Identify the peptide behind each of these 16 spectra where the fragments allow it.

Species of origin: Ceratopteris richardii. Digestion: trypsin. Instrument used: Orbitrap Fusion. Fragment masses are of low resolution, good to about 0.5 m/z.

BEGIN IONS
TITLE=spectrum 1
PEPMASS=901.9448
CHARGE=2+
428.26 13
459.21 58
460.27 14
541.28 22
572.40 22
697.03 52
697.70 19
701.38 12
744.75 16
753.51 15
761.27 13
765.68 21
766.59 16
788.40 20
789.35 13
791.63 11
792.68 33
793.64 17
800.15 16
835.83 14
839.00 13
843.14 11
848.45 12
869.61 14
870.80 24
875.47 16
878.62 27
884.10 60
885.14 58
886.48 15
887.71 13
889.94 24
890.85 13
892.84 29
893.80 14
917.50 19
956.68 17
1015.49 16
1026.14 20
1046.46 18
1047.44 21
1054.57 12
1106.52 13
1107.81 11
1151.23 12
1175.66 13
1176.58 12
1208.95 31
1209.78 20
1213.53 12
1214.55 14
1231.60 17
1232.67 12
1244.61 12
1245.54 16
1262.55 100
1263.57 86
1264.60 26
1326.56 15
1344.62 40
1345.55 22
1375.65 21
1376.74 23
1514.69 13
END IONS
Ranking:
- EANLISEEESEIGLNR - 0.99
Marked peaks:
b4 428.26
y4 459.21
y4 M+1 460.27
b5 541.28
y5 572.40
y6 701.38
y7 788.40
b8 886.48
parent-H2O²⁺ 892.84
y8 917.50
b9 1015.49
y9 1046.46
y10 1175.66
y10 M+1 1176.58
b11-H2O 1213.53
b11-NH3 1214.55
b11 1231.60
b11 M+1 1232.67
y11-H2O 1244.61
y11-NH3 1245.54
y11 1262.55
y11 M+1 1263.57
b12-H2O 1326.56
b12 1344.62
b12 M+1 1345.55
y12 1375.65
b14 1514.69

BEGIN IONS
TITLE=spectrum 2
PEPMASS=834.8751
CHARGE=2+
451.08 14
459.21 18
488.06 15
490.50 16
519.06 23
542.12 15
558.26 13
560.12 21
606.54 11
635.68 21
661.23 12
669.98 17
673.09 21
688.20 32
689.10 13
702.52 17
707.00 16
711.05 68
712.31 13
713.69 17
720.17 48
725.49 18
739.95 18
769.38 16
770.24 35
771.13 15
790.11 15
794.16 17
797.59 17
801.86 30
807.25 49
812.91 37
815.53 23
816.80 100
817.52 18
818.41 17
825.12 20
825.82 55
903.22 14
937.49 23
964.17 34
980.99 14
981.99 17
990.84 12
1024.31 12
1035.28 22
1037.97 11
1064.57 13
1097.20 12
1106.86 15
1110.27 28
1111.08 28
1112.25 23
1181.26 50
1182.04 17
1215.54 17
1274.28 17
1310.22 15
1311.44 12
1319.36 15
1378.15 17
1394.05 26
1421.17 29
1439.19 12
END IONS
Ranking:
- MVQEAEEFADEDKK - 0.99
Marked peaks:
b4 488.06
y4 519.06
b5-NH3 542.12
b6 688.20
b6 M+1 689.10
y12²⁺ 720.17
y13²⁺ 769.38
parent-H2O²⁺ 825.82
b8 964.17
b9 1035.28
y9 1110.27
y10 1181.26

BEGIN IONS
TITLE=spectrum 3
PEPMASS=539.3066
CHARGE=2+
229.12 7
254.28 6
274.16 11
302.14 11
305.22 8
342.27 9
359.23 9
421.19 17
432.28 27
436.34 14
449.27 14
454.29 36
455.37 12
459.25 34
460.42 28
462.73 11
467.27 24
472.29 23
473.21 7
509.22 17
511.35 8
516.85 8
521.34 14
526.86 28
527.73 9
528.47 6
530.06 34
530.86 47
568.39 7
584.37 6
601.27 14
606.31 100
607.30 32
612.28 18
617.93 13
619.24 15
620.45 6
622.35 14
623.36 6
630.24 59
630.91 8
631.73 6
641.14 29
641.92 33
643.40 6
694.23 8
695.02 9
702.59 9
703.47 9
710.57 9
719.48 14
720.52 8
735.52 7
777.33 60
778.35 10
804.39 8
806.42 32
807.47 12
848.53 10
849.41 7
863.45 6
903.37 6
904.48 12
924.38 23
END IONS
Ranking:
- GTISIFGQVR - 0.99
Marked peaks:
y2 274.16
b4 359.23
b5-H2O 454.29
b5-H2O M+1 455.37
y4 459.25
b5 472.29
b5 M+1 473.21
parent-H2O²⁺ 530.06
b6-H2O 601.27
y5 606.31
y5 M+1 607.30
b6 619.24
y6 719.48
y6 M+1 720.52
b8 804.39
y7 806.42
y7 M+1 807.47
b9 903.37

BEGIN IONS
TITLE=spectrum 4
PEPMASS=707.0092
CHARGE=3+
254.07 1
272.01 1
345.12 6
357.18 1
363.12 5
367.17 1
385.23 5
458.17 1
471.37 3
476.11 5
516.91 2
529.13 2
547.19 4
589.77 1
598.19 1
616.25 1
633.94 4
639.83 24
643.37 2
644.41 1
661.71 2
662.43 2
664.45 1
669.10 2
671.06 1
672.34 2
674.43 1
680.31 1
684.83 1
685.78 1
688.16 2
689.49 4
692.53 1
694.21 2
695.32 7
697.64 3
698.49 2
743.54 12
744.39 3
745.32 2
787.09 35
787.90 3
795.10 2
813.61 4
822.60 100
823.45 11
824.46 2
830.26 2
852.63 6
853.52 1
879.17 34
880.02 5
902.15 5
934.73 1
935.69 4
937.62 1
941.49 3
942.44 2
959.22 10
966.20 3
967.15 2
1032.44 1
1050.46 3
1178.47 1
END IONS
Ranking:
- DSC[+57.0215]IASYNAVVDLHNAELK - 0.90
Marked peaks:
b3-H2O 345.12
b3 363.12
b4 476.11
b5-H2O 529.13
b5 547.19
y12²⁺ 661.71
y6-NH3 694.21
y13²⁺ 743.54
y14²⁺ 787.09
y15²⁺ 822.60
b15²⁺ 830.26
y16²⁺ 879.17
y17²⁺ 959.22

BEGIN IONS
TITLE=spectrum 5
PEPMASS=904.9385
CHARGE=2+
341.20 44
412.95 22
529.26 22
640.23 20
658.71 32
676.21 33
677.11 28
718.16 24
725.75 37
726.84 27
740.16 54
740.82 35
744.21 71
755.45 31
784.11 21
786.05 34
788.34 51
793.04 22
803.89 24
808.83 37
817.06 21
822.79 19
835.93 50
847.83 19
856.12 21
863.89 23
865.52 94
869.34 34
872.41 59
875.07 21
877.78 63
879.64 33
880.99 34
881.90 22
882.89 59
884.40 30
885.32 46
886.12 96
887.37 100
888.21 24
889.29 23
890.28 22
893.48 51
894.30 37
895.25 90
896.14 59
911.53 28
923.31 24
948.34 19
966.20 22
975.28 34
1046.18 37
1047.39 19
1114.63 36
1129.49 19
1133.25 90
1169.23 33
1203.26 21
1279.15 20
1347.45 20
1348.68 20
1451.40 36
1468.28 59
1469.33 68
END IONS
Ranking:
- YALNDVSYQDPTTPPK - 0.90
Marked peaks:
y3 341.20
y6 640.23
b6 676.21
y9 1046.18
y10 1133.25
b10 1169.23
y12 1347.45
b13 1468.28

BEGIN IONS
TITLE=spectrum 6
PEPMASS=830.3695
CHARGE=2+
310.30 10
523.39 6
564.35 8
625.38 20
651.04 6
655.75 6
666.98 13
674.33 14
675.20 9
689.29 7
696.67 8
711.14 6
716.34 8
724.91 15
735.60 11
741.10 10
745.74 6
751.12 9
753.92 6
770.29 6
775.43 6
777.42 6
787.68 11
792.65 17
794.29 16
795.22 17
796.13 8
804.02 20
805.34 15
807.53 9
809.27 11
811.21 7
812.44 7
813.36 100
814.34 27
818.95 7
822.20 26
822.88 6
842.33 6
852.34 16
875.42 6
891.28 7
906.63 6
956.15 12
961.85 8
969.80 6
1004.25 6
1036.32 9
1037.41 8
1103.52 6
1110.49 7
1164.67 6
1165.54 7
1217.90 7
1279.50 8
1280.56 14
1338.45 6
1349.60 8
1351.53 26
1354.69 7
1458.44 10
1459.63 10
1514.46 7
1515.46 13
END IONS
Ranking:
- RYTEAGMPEEDAYK - 0.90
Marked peaks:
y2 310.30
y5 625.38
b7 809.27
b8 906.63
y10 1110.49
b10 1164.67
b11 1279.50

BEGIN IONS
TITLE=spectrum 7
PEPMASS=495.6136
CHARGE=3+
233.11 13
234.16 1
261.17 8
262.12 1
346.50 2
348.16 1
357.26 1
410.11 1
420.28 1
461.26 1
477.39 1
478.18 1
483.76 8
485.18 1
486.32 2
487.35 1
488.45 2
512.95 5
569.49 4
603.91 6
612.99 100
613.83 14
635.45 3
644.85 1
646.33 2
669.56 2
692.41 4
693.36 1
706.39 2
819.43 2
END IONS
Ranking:
- FISLGQFPTPIHK - 0.99
Marked peaks:
a2 233.11
b2 261.17
y9²⁺ 512.95
y10²⁺ 569.49
y11-H2O²⁺ 603.91
y11²⁺ 612.99
y6 692.41
y6 M+1 693.36

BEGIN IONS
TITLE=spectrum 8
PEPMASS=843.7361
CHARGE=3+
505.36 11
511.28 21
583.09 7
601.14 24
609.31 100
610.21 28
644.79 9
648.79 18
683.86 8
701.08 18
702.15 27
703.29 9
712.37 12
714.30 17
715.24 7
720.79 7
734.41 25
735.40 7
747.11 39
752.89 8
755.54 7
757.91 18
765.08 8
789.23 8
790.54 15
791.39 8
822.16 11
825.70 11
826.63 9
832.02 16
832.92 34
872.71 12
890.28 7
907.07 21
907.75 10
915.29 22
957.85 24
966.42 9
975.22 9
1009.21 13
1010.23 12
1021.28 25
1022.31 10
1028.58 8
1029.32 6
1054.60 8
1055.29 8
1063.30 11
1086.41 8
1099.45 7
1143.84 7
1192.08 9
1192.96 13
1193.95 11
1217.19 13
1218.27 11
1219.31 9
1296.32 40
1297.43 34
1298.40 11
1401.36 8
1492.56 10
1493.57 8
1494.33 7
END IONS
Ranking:
- ISEEEITFLTQGGDPYSDESALK - 0.60
Marked peaks:
y9²⁺ 505.36
y13²⁺ 683.86
y14²⁺ 734.41
y17²⁺ 915.29
b22²⁺ 1192.08

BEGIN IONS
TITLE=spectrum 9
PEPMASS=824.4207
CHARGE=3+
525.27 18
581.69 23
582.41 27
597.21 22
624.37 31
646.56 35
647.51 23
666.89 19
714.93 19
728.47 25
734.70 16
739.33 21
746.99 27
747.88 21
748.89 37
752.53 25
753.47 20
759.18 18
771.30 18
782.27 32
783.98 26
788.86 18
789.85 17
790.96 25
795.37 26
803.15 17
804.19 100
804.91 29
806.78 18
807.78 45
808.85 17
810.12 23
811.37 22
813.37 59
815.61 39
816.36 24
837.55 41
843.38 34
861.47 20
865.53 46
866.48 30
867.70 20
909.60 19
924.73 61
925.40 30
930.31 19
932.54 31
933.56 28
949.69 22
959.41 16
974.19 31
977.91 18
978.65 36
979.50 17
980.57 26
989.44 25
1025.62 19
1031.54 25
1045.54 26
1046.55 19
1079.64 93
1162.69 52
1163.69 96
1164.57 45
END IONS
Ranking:
- SNIPIVQIDPSFEGMDGGPGSLIK - 0.90
Marked peaks:
b5 525.27
b6 624.37
y8 728.47
y16²⁺ 804.19
y9 843.38
b8 865.53
b8 M+1 866.48
y18²⁺ 924.73
y19²⁺ 974.19
b19²⁺ 977.91
b9 980.57
y11 1031.54

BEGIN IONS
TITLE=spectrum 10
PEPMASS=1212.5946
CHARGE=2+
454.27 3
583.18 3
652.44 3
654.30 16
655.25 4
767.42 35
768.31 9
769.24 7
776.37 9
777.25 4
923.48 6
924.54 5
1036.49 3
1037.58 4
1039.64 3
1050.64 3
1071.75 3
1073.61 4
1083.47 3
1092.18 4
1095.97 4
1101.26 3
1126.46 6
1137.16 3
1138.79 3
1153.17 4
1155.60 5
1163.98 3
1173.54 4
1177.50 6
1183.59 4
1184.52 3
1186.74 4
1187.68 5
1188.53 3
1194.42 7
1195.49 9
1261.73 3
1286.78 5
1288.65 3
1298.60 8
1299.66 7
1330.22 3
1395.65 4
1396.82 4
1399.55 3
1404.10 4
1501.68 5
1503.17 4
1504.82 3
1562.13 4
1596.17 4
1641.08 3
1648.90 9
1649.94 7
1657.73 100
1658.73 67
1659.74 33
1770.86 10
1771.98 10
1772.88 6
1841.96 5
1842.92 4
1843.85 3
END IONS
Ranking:
- DPQLEALPYVDFLFGNETEAR - 0.85
Marked peaks:
b4 454.27
b6 654.30
b6 M+1 655.25
b7 767.42
b7 M+1 768.31
y7 776.37
y7 M+1 777.25
y8 923.48
y9 1036.49
b10 1126.46
y10 1183.59
y10 M+1 1184.52
y11 1298.60
y11 M+1 1299.66
b13 1501.68
b14 1648.90
b14 M+1 1649.94
y14 1657.73
y14 M+1 1658.73
y15 1770.86
y15 M+1 1771.98
y16 1841.96
y16 M+1 1842.92

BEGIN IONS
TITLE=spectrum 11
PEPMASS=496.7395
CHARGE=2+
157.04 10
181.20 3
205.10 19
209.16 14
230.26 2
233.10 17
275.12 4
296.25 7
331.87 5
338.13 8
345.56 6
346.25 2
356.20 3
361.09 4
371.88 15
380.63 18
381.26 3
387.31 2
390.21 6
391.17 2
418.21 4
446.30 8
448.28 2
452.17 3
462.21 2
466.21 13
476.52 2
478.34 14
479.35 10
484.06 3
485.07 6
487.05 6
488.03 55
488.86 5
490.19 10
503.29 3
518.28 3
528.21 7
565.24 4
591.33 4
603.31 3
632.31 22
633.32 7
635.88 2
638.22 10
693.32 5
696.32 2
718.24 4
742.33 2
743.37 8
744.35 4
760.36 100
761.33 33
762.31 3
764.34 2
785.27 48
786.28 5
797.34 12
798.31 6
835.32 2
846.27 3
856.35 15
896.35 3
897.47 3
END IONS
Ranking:
- TMQEIDGAK - 0.99
Marked peaks:
a2 205.10
b2 233.10
y3 275.12
b3 361.09
y7-H2O²⁺ 371.88
y7²⁺ 380.63
y4 390.21
y4 M+1 391.17
y8²⁺ 446.30
a4 462.21
parent-H2O²⁺ 488.03
b4 490.19
y5 503.29
b5 603.31
y6 632.31
y6 M+1 633.32
b6 718.24
y7-H2O 742.33
y7-NH3 743.37
y7-NH3 M+1 744.35
y7 760.36
y7 M+1 761.33
b8 846.27

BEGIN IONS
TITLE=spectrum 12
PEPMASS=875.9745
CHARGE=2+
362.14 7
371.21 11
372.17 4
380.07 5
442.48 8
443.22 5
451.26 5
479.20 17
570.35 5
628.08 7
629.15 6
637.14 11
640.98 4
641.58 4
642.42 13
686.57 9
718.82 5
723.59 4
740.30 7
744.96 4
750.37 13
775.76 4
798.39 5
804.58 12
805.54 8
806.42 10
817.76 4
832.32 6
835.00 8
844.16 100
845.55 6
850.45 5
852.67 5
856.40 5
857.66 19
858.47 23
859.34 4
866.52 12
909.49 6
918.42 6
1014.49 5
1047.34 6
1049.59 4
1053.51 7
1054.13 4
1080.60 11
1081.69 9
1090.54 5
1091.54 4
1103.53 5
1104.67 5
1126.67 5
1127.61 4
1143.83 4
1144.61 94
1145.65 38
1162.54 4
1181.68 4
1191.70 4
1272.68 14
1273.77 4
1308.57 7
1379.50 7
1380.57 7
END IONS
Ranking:
- YSEVKPALINM[+15.9949]VTAAK - 0.90
Marked peaks:
b3-H2O 362.14
b3 380.07
a4 451.26
b4 479.20
y12²⁺ 637.14
y13²⁺ or b6-H2O 686.57
y7 750.37
y8-H2O 845.55
y11-H2O 1126.67
y11 1144.61
y11 M+1 1145.65
y12 1272.68
y12 M+1 1273.77

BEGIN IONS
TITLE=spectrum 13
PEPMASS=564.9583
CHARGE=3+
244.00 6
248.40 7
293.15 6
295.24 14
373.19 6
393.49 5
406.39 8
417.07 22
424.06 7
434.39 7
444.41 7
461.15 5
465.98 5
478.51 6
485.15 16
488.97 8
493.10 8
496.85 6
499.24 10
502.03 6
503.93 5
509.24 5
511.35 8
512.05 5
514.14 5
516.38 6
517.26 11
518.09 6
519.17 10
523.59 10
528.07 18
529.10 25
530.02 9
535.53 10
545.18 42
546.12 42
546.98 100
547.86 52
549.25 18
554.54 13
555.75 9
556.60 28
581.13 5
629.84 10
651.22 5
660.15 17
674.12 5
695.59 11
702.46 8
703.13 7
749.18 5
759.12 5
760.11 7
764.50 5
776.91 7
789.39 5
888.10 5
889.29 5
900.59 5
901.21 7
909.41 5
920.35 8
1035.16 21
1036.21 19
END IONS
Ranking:
- VATQEMLDFLQELR - 0.99
Marked peaks:
a3 244.00
y3 417.07
y8²⁺ 517.26
y4-NH3 528.07
b5 529.10
b5 M+1 530.02
y4 545.18
b11-H2O²⁺ 629.84
b6 660.15
y7 920.35

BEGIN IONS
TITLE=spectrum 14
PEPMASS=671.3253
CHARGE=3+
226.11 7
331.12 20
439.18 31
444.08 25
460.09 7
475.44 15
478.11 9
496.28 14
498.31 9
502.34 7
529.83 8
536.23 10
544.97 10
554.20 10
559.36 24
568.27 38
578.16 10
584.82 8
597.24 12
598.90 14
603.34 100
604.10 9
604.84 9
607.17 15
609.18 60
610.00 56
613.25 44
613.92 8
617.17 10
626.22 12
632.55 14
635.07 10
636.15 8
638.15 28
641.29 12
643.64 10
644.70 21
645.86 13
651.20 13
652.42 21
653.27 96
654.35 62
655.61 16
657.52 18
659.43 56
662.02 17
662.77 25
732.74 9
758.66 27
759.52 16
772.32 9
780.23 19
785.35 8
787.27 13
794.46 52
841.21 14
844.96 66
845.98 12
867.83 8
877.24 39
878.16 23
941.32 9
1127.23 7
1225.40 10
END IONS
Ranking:
- VSHTAYQPGGHPPFSSTNK - 0.99
Marked peaks:
y8²⁺ 439.18
b13³⁺ 444.08
b5-H2O 478.11
b5 496.28
y5 or y10²⁺ 536.23
b11-H2O²⁺ 559.36
b11²⁺ 568.27
b17³⁺ 584.82
y17³⁺ 609.18
y12²⁺ 613.25
b6 659.43
y14²⁺ 758.66
y7 780.23
y15-H2O²⁺ 785.35
b7 787.27
y15²⁺ 794.46
y16²⁺ 844.96
y8 877.24
y8 M+1 878.16
b9 941.32
y12 1225.40

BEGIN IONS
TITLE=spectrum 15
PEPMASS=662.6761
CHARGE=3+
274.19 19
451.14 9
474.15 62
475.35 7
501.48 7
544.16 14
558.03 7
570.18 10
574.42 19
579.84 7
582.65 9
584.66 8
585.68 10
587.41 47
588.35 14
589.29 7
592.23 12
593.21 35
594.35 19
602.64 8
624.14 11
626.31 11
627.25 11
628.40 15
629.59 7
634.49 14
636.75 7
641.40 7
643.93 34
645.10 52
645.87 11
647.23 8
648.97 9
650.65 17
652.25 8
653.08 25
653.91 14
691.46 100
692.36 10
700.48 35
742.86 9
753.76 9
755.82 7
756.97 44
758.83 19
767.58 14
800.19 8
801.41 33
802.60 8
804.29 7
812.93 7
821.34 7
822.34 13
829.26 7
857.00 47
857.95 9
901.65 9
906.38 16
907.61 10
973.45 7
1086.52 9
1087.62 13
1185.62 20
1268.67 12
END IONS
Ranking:
- GGSDAAEAAQDLVTILEAVR - 0.99
Marked peaks:
y2 274.19
y4 474.15
y4 M+1 475.35
b12²⁺ 544.16
b7-H2O 570.18
y5 587.41
b13²⁺ 593.21
b8-H2O 641.40
b14²⁺ 643.93
y6 700.48
b16²⁺ 756.97
y15²⁺ 800.19
y7 801.41
y7 M+1 802.60
b17²⁺ 821.34
b18²⁺ 857.00
b19²⁺ 906.38
b11 973.45
b12 1086.52
b13 1185.62

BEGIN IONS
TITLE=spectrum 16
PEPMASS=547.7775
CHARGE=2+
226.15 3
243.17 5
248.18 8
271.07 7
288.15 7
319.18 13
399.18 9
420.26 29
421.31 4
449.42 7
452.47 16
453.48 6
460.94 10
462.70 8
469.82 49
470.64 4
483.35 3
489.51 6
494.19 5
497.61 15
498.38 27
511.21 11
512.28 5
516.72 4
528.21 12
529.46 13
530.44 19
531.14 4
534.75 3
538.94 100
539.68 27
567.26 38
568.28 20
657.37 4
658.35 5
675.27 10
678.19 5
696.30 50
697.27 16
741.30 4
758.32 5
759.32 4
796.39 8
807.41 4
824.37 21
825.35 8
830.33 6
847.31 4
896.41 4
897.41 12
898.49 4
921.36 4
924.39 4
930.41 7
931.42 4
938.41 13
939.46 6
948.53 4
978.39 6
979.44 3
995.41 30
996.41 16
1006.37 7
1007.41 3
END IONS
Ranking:
- VGNQEFTATK - 0.99
Marked peaks:
a3 243.17
y2 248.18
b3 271.07
y3 319.18
b4 399.18
y4 420.26
y4 M+1 421.31
y8-H2O²⁺ 460.94
y8²⁺ 469.82
y9²⁺ 498.38
b5-NH3 511.21
b5 528.21
parent-H2O²⁺ 538.94
parent-NH3²⁺ 539.68
y5 567.26
b6 675.27
y6 696.30
y6 M+1 697.27
b7-H2O 758.32
y7-NH3 807.41
y7 824.37
y7 M+1 825.35
b8-NH3 830.33
b8 847.31
y8-NH3 921.36
b9-H2O 930.41
y8 938.41
y8 M+1 939.46
b9 948.53
y9-NH3 978.39
y9-NH3 M+1 979.44
y9 995.41
y9 M+1 996.41